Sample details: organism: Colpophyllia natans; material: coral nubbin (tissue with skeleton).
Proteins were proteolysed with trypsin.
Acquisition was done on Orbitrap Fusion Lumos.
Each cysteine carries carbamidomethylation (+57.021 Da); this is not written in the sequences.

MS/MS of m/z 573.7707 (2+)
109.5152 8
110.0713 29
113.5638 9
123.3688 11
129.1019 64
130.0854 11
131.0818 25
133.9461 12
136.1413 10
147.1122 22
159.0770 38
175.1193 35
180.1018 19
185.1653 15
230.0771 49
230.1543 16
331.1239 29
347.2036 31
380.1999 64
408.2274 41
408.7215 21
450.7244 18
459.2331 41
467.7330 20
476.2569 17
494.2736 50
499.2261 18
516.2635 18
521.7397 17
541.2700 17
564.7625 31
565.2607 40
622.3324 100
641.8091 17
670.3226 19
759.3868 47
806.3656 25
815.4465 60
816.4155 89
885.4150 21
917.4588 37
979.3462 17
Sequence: DNTGHQFATR
Chance of being right: 0.99
Share of listed intensity explained: 60%
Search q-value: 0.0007
Observed mass: 1145.527 Da
Labelled peaks:
* 175.1193 = y(1)
* 347.2036 = y(3)
* 494.2736 = y(4)
* 622.3324 = y(5)
* 759.3868 = y(6)
* 380.1999 = y(6)²⁺
* 816.4155 = y(7)
* 917.4588 = y(8)
* 459.2331 = y(8)²⁺
* 230.0771 = b(2)
* 331.1239 = b(3)
* 476.2569 = y(4)-H2O
* 450.7244 = y(8)-NH3²⁺
* 564.7625 = prec-H2O²⁺
* 565.2607 = prec-NH3²⁺
* 131.0818 = int TG-CO
* 159.0770 = int TG
* 110.0713 = Imm-H